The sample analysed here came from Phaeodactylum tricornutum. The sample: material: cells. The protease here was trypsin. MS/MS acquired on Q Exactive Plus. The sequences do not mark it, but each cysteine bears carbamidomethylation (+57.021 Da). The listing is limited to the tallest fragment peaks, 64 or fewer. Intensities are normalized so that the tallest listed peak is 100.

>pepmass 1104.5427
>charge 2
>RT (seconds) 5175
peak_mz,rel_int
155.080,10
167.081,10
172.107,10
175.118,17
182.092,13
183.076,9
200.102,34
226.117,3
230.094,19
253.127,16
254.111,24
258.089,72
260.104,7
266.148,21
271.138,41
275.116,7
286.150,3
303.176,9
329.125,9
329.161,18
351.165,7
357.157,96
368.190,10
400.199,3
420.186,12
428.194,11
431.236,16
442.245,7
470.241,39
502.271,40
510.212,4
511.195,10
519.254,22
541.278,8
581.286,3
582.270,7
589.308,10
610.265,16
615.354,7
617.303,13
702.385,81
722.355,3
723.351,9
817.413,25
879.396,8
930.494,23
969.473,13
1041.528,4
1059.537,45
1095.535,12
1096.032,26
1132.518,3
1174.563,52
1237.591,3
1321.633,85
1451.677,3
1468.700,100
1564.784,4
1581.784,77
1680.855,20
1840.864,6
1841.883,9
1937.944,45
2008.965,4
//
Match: QAAPCVLFFDELDSIAQQR (high)
Molecular formula: C97H150N26O31S
Intensity explained: 86%
Bond coverage: 17 of 18
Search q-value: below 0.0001
Order not fixed by the main ion series: Q1-A2
Fragment ions: 175.118 -> y1, 303.176 -> y2, 431.236 -> y3, 502.271 -> y4, 615.354 -> y5, 702.385 -> y6, 817.413 -> y7, 930.494 -> y8, 1059.537 -> y9, 1174.563 -> y10, 1321.633 -> y11, 1468.700 -> y12, 1581.784 -> y13, 1680.855 -> y14, 1937.944 -> y16, 969.473 -> y16^2, 2008.965 -> y17, 200.102 -> b2, 271.138 -> b3, 368.190 -> b4, 286.150 -> y2-NH3, 1041.528 -> y9-H2O, 1451.677 -> y12-NH3, 182.092 -> b2-H2O, 183.076 -> b2-NH3, 253.127 -> b3-H2O, 254.111 -> b3-NH3, 351.165 -> b4-NH3, 510.212 -> b5-H2O, 511.195 -> b5-NH3, 610.265 -> b6-NH3, 722.355 -> b7-H2O, 723.351 -> b7-NH3, 172.107 -> a2, 1095.535 -> precursor-H2O^2, 1096.032 -> precursor-NH3^2, 230.094 -> internal-PC-CO, 258.089 -> internal-PC, 260.104 -> internal-CV, 329.125 -> internal-APC, 357.157 -> internal-PCV, 428.194 -> internal-APCV, 470.241 -> internal-PCVL